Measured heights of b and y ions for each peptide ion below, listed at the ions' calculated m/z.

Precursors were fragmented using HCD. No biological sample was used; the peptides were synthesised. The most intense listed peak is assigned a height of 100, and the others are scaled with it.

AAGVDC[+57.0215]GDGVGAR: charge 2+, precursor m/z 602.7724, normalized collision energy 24
143.081	12	b2+
175.119	4	y1+
200.103	21	b3+
246.156	3	y2+
299.171	30	b4+
303.178	23	y3+
396.177	4	y8++
402.246	3	y4+
414.198	13	b5+
453.690	15	y9++
459.267	15	y5+
503.225	10	y10++
531.735	43	y11++
567.254	19	y12++
574.229	5	b6+
574.294	6	y6+
631.316	30	y7+
746.277	4	b8+
791.346	32	y8+
902.367	4	b10+
906.373	100	y9+
1005.442	5	y10+
1062.463	16	y11+

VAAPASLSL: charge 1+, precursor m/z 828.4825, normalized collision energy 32
171.113	12	b2+
219.134	20	y2+
242.150	12	b3+
339.203	17	b4+
410.240	11	b5+
419.250	4	y4+
497.272	15	b6+
587.340	100	y6+
610.356	9	b7+
658.377	21	y7+
697.388	3	b8+

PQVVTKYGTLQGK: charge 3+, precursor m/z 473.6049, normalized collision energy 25
147.113	7	y1+
204.134	12	y2+
226.119	62	b2+
325.187	26	b3+
327.203	5	b6++
332.193	6	y3+
383.708	12	y7++
408.734	9	b7++
424.255	17	b4+
437.245	2	b8++
445.277	7	y4+
447.756	9	y8++
498.280	20	y9++
525.303	12	b5+
544.311	2	b10++
546.325	10	y5+
547.814	31	y10++
597.348	100	y11++
603.346	57	y6+
636.851	2	b12++
661.377	54	y12++
766.409	46	y7+
894.504	7	y8+
995.552	8	y9+
1094.620	3	y10+

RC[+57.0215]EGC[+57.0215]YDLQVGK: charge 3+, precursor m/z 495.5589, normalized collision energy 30
147.113	10	y1+
204.134	34	y2+
223.594	4	b3++
252.105	9	b4++
272.676	1	y5++
303.203	39	y3+
317.139	14	b2+
332.121	2	b5++
411.721	4	y7++
431.261	20	y4+
446.182	23	b3+
471.166	5	b7++
503.203	56	b4+
544.345	46	y5+
659.372	75	y6+
663.234	100	b5+
822.436	41	y7+
826.297	8	b6+
941.324	32	b7+
1054.408	4	b8+
1182.467	5	b9+

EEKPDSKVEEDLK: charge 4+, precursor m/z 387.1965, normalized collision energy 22
147.113	24	y1+
188.116	3	y3++
259.092	2	b2+
260.197	100	y2+
316.506	2	y8+++
366.692	3	y6++
375.224	31	y3+
387.200	66	y10+++
429.530	2	b11+++
429.898	28	y11+++
430.740	7	y7++
457.235	1	b8++
472.912	10	y12+++
474.256	47	y8++
504.266	18	y4+
531.769	42	y9++
580.296	20	y10++
633.309	8	y5+
643.791	1	b11++
732.377	11	y6+

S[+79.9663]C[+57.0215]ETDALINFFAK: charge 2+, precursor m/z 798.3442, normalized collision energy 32
147.113	19	y1+
218.150	25	y2+
328.036	12	b2+
365.218	31	y3+
457.079	7	b3+
512.287	25	y4+
626.330	64	y5+
739.414	57	y6+
852.498	51	y7+
923.535	46	y8+
1038.562	45	y9+
1139.609	100	y10+
1268.652	16	y11+

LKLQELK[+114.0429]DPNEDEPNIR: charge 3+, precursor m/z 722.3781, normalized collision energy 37
175.119	40	y1+
242.186	19	b2+
288.203	8	y2+
355.270	11	b3+
372.188	7	y6++
402.246	7	y3+
499.299	100	y4+
542.257	11	y9++
612.372	4	b5+
628.341	55	y5+
725.456	5	b6+
743.368	40	y6+
872.411	31	y7+
986.454	29	y8+
1082.620	9	b8+
1083.506	70	y9+
1198.533	14	y10+

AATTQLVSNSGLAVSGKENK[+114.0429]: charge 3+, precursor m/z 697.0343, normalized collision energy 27
143.081	9	b2+
244.129	12	b3+
261.156	11	y1+
345.177	6	b4+
375.199	7	y2+
388.698	5	y6++
438.233	7	y7++
473.235	11	b5+
473.751	9	y8++
504.241	4	y3+
586.320	14	b6+
602.320	4	y11++
632.336	6	y4+
659.341	6	y12++
685.388	16	b7+
689.358	36	y5+
702.857	30	y13++
752.392	42	y14++
772.420	2	b8+
776.390	100	y6+
808.934	40	y15++
872.963	24	y16++
875.458	45	y7+
886.463	2	b9+
914.974	6	b19++
923.487	21	y17++
946.495	43	y8+
974.011	12	y18++
1030.516	13	b11+
1059.579	6	y9+
1116.601	8	y10+
1143.600	4	b12+
1203.633	4	y11+
1214.638	4	b13+
1404.708	5	y13+

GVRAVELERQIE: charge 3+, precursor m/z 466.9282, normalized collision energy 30
148.060	42	y1+
242.156	3	b5++
261.145	4	y2+
306.677	3	b6++
313.198	4	b3+
363.219	2	b7++
384.235	6	b4+
394.219	2	y6++
483.304	19	b5+
505.791	38	b9++
545.304	15	y4+
569.820	100	b10++
612.346	97	b6+
621.844	3	y10++
626.362	37	b11++
674.347	27	y5+
725.430	5	b7+
787.431	16	y6+
854.473	2	b8+
916.473	3	y7+

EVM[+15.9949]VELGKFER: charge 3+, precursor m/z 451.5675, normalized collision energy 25
175.119	4	y1+
226.119	2	y3++
229.118	10	b2+
290.166	3	y4++
304.162	3	y2+
318.677	16	y5++
375.219	37	y6++
376.154	6	b3+
439.740	62	y7++
451.230	21	y3+
489.274	100	y8++
562.792	99	y9++
579.325	2	y4+
612.326	4	y10++
636.346	13	y5+
749.430	7	y6+
878.473	5	y7+

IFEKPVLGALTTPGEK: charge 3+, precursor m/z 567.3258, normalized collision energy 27
147.113	2	y1+
261.160	24	b2+
276.155	2	y2+
316.666	2	y6++
333.177	3	y3+
357.713	2	b6++
373.208	11	y7++
390.202	5	b3+
414.255	3	b7++
430.230	62	y4+
442.766	8	b8++
478.284	20	b9++
493.779	2	y10++
518.297	3	b4+
531.277	33	y5+
534.826	3	b10++
585.350	5	b11++
591.840	15	y12++
632.325	100	y6+
655.888	13	y13++
714.419	26	b6+
720.409	32	y14++
745.409	40	y7+
793.943	48	y15++
816.446	12	y8+
827.503	15	b7+
873.468	41	y9+
884.524	19	b8+
955.561	50	b9+
986.552	6	y10+
1068.645	4	b10+
1085.620	2	y11+
1182.673	18	y12+

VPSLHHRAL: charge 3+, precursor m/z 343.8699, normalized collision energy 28
248.653	8	y4++
317.183	47	y5++
359.240	14	y3+
373.725	16	y6++
417.241	54	y7++
465.767	100	y8++
496.299	68	y4+
633.358	47	y5+
746.442	14	y6+
833.474	22	y7+

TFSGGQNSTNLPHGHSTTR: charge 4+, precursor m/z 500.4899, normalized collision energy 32
175.119	5	y1+
249.123	41	b2+
298.151	3	y8+++
329.667	3	y6++
336.155	6	b3+
377.214	5	y3+
398.196	32	y7++
446.723	100	y8++
450.198	2	b5+
464.246	14	y4+
503.265	16	y9++
560.286	36	y10++
578.257	9	b6+
601.305	11	y5+
610.810	44	y11++
654.326	39	y12++
658.327	46	y6+
692.300	2	b7+
711.348	32	y13++
795.386	20	y7+
803.888	2	y15++
892.438	77	y8+
1005.522	2	y9+
1119.565	2	y10+